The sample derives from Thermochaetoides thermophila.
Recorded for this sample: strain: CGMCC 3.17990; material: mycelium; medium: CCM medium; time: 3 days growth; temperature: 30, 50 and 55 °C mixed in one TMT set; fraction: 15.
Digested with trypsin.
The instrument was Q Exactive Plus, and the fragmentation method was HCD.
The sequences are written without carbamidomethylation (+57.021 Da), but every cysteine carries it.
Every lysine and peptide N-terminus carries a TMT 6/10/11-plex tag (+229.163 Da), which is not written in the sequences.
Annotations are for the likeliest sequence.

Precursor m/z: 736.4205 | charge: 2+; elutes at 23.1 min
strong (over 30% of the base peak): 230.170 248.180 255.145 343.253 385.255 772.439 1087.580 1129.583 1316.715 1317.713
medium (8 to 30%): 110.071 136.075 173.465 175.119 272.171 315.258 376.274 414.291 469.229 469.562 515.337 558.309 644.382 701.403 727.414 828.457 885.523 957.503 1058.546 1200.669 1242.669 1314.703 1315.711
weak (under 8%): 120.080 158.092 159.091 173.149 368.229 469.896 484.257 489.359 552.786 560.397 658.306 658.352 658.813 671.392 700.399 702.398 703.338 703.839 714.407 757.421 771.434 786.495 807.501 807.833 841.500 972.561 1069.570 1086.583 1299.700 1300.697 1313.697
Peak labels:
175.12,y1+ +R
272.17,y2+ +P
385.26,y3+ +L
700.40,y6+ +LSD
771.43,y7+ +A
828.46,y8+ +G
957.50,y9+ +E
1058.55,y10+ +T
1129.58,y11+ +A
343.25,b1+ +I
414.29,b2+ +A
515.34,b3+ +T
644.38,b4+ +E
701.40,b5+ +G
772.44,b6+ +A
885.52,b7+ +L
972.56,b8+ +S
1087.58,b9+ +D
1200.67,b10+ +L
158.09,y1-NH3+
255.15,y2-NH3+
368.23,y3-NH3+
1069.57,b9-H2O+
315.26,a1+
727.41,prec-H2O++
230.17,intact tag
What it could be:
  IATEGALSDLPR | 99%
Elemental formula: C61[13C]4H111N16[15N]O21; Theoretical neutral mass: 1470.8245 Da; Error: +1.3 ppm; Protein: Serine-type endopeptidase-like protein (CTHT_0008160, G0RZZ4); Protein positions: 430-441; Organism: Chaetomium thermophilum; Measured neutral mass: 1470.826 Da; Order not shown by the fragments: none